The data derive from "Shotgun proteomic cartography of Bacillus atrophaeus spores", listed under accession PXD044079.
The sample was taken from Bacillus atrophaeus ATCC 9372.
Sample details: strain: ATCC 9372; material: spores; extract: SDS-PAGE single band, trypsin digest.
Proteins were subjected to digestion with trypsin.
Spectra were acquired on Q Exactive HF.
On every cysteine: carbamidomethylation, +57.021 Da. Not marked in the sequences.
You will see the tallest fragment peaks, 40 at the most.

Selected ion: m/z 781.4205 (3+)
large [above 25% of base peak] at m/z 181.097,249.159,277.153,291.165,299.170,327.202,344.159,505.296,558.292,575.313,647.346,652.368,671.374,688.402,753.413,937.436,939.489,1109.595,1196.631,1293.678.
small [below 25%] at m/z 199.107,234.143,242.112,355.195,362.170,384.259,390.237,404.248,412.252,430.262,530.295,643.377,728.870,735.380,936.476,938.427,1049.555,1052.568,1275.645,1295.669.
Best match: LYLANIPTYPSGLWTFTIGSK (prob. 0.99)
PTMs: none | Chemical formula: C113H168N24O30 | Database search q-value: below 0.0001 | Protein match: Polyamine aminopropyltransferase (speE, A0ABN3ZF21) | Taxon: Bacillus atrophaeus | Measured neutral mass: 2341.240 Da | Order not shown by the fragments: L1-Y2, A4-N5, P7-T8, S20-K21
Explained peaks: 1293.678 is y12 | 939.489 is y8 | 753.413 is y7 | 249.159 is a2 | 688.402 is b6 | 277.153 is b2 | 647.346 is y12(2+) | 1196.631 is y11 | 575.313 is b5 | 299.170 is internal-LAN | 1109.595 is y10 | 291.165 is y3 | 652.368 is y6 | 671.374 is b6-NH3 | 558.292 is b5-NH3 | 344.159 is internal-PTY-H2O | 505.296 is y5 | 181.097 is internal-PT-H2O | 355.195 is internal-PSGL | 1049.555 is b9 | 728.870 is y13(2+) | 199.107 is internal-PT | 404.248 is y4 | 242.112 is internal-PSG | 412.252 is internal-LANI | 390.237 is b3 | 362.170 is internal-PTY | 234.143 is y2 | 1052.568 is y9